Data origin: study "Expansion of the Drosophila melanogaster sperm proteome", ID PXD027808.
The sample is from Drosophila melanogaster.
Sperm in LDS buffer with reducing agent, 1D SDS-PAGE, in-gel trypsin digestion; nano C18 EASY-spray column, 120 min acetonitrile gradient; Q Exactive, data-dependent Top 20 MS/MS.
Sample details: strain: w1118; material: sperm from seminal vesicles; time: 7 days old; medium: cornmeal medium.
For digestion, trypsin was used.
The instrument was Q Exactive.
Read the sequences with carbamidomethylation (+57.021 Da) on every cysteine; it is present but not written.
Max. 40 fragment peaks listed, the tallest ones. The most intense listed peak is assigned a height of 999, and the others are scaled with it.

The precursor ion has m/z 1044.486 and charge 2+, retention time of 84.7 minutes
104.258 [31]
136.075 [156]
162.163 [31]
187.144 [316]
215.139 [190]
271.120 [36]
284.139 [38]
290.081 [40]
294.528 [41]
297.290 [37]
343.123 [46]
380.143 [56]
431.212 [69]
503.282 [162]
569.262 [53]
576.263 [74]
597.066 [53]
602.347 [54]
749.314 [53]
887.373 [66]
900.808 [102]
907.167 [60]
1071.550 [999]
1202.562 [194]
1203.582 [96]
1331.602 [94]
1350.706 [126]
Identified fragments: {"1071.55": "y9", "187.14": "a2", "215.14": "b2", "503.28": "y4", "136.08": "imm. Y", "576.26": "b5-H2O", "431.21": "b4", "380.14": "internal TDY", "602.35": "y5", "284.14": "internal PW"}
Call: TITDYYEMPWADVNIEK (highly likely)
PTMs: none
Elemental formula: C95H138N20O31S
Theoretical neutral mass: 2086.9558 Da
Matched intensity: 65%
Backbone bonds with an ion: 5 of 16
From protein: Male fertility factor kl3 (kl-3, A8Y5B7)
Residues: 1397-1413
Species: Drosophila melanogaster
Observed mass: 2086.957 Da